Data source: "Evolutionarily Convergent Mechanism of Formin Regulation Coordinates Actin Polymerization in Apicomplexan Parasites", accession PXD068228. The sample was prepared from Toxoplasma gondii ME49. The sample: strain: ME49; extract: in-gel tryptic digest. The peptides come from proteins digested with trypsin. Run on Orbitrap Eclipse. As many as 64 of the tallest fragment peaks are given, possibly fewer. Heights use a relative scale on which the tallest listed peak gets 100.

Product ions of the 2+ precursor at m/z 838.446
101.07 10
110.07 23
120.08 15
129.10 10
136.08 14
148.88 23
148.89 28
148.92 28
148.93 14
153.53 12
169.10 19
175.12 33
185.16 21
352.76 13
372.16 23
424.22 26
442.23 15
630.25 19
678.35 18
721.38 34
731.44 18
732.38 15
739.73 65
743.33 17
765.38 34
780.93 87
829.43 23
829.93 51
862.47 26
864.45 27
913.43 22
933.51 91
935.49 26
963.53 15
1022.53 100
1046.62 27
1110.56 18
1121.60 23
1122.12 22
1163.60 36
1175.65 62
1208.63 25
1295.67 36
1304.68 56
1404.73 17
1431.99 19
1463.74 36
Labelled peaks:
  175.12 y(1) +R
  963.53 y(9)
  1163.60 y(11) +AE
  1404.73 y(13) +LQ
  780.93 y(14)^2 +R
  913.43 b(8)
  829.43 parent-H2O^2
  829.93 parent-NH3^2
  101.07 imm(Q)
  120.08 imm(F)
Possible sequences:
  DRLQAEAEGTIFLGR: probable
Modifications: none
Molecular formula: C72H118N22O24
Calculated mass: 1674.8689 Da
Explained intensity: 22%
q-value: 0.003
Protein: Rhoptry neck protein 2 (RON2, B6KV60)
Residues: 986-1000
Taxon: Toxoplasma gondii
Neutral mass: 1674.877 Da
Order not fixed by the main ion series: L3-Q4, A5-E6, A7-E8, G9-G14
Another precursor seems to contribute: VLPASSVSAVSSTAPFR (2+, m/z 838.46): y(6) 678.35, y(7) 765.38, y(8) 864.45, y(9) 935.49, y(10) 1022.53, y(12) 1208.63, y(15) 1463.74